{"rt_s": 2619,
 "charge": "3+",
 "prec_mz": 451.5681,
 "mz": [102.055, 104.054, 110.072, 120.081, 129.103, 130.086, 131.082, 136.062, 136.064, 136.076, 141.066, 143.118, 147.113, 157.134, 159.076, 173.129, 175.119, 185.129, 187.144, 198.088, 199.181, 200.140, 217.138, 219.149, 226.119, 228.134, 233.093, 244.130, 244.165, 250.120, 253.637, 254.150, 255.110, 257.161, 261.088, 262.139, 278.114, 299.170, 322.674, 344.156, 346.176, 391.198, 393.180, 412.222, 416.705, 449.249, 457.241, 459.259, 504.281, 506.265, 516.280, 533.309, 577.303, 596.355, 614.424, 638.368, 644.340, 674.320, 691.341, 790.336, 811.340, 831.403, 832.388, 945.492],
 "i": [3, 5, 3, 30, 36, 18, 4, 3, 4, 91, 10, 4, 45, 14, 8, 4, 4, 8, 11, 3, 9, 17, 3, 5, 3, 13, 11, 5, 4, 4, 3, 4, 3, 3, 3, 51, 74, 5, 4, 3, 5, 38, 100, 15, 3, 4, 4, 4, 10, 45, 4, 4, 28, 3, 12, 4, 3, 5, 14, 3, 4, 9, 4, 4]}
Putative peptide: YNILGTNAIMDK
Confidence: firm, 99%
Elemental formula: C59H97N15O19S; Theoretical neutral mass: 1351.6806 Da; Error: +1.4 ppm; Backbone bonds with an ion: 9 of 11; From protein: Heterogeneous nuclear ribonucleoprotein U-like protein 1 (HNRNPUL1, Q9BUJ2); Protein positions: 450-461; Protein's organism: Homo sapiens; Stretches of unproven order: Y1-N2, G5-T6
Annotation: 104.054 imm M; 129.103 y1-H2O+; 130.086 y1-NH3+; 131.082 internal GT-CO; 136.076 imm Y; 141.066 internal GT-H2O; 147.113 y1+; 157.134 internal AI-CO; 159.076 internal GT; 185.129 internal AI; 200.140 internal NI-CO; 228.134 internal NI; 244.130 y2-H2O+; 250.120 a2+; 253.637 y4++; 261.088 b2-NH3+; 262.139 y2+; 278.114 b2+; 299.170 internal NAI; 344.156 internal GTNA; 346.176 y6++; 391.198 b3+; 393.180 y3+; 504.281 b4+; 506.265 y4+; 577.303 y5+; 644.340 b6-H2O+; 674.320 y6-NH3+; 691.341 y6+; 831.403 y8-H2O+; 832.388 y8-NH3+

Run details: The material is from Homo sapiens. Protease: trypsin. Fragmentation was carried out by HCD.